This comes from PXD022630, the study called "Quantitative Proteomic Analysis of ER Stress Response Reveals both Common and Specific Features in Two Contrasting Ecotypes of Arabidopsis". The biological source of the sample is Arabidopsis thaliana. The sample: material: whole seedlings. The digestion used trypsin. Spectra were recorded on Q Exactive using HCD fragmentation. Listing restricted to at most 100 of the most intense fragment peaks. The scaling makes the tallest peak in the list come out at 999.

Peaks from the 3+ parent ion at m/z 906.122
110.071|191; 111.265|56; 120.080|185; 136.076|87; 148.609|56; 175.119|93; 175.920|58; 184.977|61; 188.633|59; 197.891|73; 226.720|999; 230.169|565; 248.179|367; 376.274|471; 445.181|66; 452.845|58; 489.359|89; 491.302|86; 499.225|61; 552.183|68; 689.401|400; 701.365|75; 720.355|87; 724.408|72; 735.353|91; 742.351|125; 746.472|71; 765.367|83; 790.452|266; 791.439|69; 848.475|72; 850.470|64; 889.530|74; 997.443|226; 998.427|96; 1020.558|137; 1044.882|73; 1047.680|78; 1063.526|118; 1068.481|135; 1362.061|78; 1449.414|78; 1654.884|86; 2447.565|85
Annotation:
120.080  imm F
230.169  cleaved tag
376.274  y1
491.302  y2
689.401  y4
735.353  b4
790.452  y5
997.443  b6
1020.558  y7
1068.481  b7
Candidates:
1. [+229.1629]-FEDNFDATSNLNVMVTPTDK[+229.1629] - 0.90
Modified residues: a TMT 6/10/11-plex tag on the N-terminus and a TMT 6/10/11-plex tag on K20; Formula: C113[13C]8H188N26[15N]2O40S; Calculated mass: 2715.3467 Da; Explained intensity: 39%; Bond coverage: 8 of 19; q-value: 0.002; Source protein: Oxygen-evolving enhancer protein 2-1, chloroplastic (PSBP1, Q42029); Location: 126-145; Measured neutral mass: 2715.344 Da; Stretches of unproven order: F1-N4, F5-D6, T8-V13, M14-V15, P17-T18